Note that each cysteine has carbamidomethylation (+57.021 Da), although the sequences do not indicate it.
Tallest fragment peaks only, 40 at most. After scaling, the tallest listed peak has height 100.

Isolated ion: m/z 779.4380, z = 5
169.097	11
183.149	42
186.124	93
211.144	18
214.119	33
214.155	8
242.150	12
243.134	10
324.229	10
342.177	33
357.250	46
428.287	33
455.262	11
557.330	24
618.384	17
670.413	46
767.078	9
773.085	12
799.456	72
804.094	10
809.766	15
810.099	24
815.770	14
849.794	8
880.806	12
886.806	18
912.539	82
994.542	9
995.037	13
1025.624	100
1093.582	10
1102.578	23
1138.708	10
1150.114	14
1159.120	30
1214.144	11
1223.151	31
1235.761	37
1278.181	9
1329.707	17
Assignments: [(357.250, "y3"), (428.287, "y4"), (557.330, "y5"), (670.413, "y6"), (799.456, "y7"), (912.539, "y8"), (1025.624, "y9"), (1138.708, "y10"), (1235.761, "y11"), (618.384, "y11++"), (214.119, "b2"), (342.177, "b3"), (455.262, "b4"), (1329.707, "b23++"), (886.806, "b23+++"), (994.542, "b26+++"), (186.124, "a2"), (169.097, "internal AP"), (183.149, "internal PI-CO"), (211.144, "internal PI"), (214.155, "internal QL-CO"), (242.150, "internal QL"), (243.134, "internal EI"), (324.229, "internal PIL")]
Shortlist:
* NVQLSEGEIRGLCLKSREIFLSQPILLELEAPLK - high, 90%
PTMs: only the fixed ones; Calculated monoisotopic mass: 3892.1496 Da; Precursor error: +1.0 ppm; Explained intensity: 76%; Bond coverage: 12 of 33; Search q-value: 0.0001; Precursor neutral mass: 3892.154 Da; Residues whose order the peaks leave open: N1-V2, S5-Q23, P32-K34

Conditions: Species of origin: Drosophila melanogaster. Proteins were cut into peptides with trypsin. Spectra were acquired by HCD fragmentation; the instrument was Orbitrap Eclipse.